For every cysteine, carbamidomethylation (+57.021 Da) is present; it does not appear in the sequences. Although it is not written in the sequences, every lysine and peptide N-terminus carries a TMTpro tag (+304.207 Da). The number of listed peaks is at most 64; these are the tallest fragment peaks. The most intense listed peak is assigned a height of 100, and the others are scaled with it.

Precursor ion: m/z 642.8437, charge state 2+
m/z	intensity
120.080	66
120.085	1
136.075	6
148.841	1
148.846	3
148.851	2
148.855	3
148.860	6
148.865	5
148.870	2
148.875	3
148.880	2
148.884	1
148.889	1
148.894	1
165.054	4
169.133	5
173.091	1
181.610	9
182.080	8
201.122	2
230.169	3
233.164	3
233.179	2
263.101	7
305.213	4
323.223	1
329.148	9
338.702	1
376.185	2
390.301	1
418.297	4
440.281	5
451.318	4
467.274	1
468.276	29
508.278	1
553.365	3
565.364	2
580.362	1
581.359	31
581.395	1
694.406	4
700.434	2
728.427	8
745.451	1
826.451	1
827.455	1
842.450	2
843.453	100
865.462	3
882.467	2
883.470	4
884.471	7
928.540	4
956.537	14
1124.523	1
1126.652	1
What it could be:
1) YIFDLFY | high
Mods: only the fixed ones; Chemical formula: C60[13C]7H90N8[15N]2O15; Calculated monoisotopic mass: 1283.6763 Da; Protein's organism: Homo sapiens; Precursor neutral mass: 1283.673 Da; Cleavage: one end was not made by the enzyme; Stretches of unproven order: none
Peak annotations:
| m/z | ion |
|---|---|
| 182.080 | y1 +Y |
| 329.148 | y2 +F |
| 468.276 | b1 +Y |
| 581.359 | b2 +I |
| 728.427 | b3 +F |
| 843.453 | b4 +D |
| 956.537 | b5 +L |
| 440.281 | a1 |
| 553.365 | a2 |
| 700.434 | a3 |
| 928.540 | a5 |
| 263.101 | int(FD) |
| 376.185 | int(IFD) |
| 120.080 | immonium F |
| 136.075 | immonium Y |
| 305.213 | cleaved tag |

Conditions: The sample originates from Homo sapiens. Conditions of this sample: material: Merkel cell carcinoma cells. The peptides result from digestion with trypsin. Instrument used: Orbitrap Eclipse. Fragmentation used: HCD.